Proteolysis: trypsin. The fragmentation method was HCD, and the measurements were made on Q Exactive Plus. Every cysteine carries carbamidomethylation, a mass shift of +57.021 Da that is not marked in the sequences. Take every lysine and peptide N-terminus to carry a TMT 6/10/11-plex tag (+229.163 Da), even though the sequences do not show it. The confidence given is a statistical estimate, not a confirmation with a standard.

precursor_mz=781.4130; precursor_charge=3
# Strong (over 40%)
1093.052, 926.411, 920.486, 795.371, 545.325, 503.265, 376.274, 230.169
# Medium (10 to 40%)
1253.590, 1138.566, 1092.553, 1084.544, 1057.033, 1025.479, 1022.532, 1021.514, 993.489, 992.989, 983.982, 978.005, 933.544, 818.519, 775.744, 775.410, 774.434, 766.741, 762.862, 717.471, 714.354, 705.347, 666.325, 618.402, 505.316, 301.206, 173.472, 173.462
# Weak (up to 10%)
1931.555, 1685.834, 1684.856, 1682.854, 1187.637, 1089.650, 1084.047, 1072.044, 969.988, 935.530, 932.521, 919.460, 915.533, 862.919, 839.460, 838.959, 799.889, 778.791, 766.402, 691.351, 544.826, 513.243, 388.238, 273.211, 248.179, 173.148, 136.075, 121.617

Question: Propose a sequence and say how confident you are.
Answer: ASDYEMVIDRDTVIEK
Conf.: near certain, 99%
Alternative assignments: none

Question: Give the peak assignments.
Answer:
- y7(2+), 545.325
- y13(2+), 920.486
- intact tag, 230.169
- b3, 503.265
- b5, 795.371
- y1, 376.274
- b6, 926.411
- parent-17(3+), 775.744
- b7, 1025.479
- y3, 618.402
- y2, 505.316
- y11(2+), 774.434
- y5, 818.519
- y15(2+), 1021.514
- b9, 1253.590
- b11(2+), 762.862
- y6, 933.544
- b1, 301.206
- parent-18(3+), 775.410
- b15(2+), 983.982
- y4, 717.471
- b4, 666.325
- b10(2+), 705.347
- b8, 1138.566
- y14(2+), 978.005
- b14(2+), 919.460
- y8-17, 1187.637
- a1, 273.211
- b13(2+), 862.919
- y12(2+) isotope, 839.460
- b2, 388.238
- y7, 1089.650
- y12(2+), 838.959
- Y immonium, 136.075
- y6-18, 915.533

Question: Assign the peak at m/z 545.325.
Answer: The peak at m/z 545.325 belongs to y7(2+), i.e. the last 7 residues (RDTVIEK), charge 2+.